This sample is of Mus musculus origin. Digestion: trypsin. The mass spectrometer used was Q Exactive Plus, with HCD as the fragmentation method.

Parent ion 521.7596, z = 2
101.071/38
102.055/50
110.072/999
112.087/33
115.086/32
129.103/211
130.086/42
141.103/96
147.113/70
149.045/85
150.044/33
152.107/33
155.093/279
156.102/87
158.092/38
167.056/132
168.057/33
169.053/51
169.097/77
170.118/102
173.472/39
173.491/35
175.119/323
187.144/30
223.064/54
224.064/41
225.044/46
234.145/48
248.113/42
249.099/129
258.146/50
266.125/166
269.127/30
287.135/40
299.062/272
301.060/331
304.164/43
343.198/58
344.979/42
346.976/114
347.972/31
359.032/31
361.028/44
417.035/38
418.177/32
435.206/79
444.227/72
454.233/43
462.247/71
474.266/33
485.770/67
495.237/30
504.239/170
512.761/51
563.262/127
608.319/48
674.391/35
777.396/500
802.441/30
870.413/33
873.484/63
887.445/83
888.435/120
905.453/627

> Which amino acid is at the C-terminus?
That is arginine (R).

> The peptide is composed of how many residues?
7 amino acid residues.

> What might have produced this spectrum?
HQK[+86.0368]QMER
Probability correct: 0.90

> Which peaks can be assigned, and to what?
imm Q (101.071), imm E (102.055), imm H (110.072), imm R-NH3 (112.087), y1-NH3 (158.092), y1 (175.119), b2-H2O (248.113), b2-NH3 (249.099), b2 (266.125), y2-NH3 (287.135), y2 (304.164), int QK[+86.0368] (343.198), y3-NH3 (418.177), y3 (435.206), y6-H2O 2+ (444.227), b3-H2O (462.247), precursor-H2O 2+ (512.761), y4 (563.262), b4 (608.319), y5 (777.396), y6-H2O (887.445), y6-NH3 (888.435), y6 (905.453)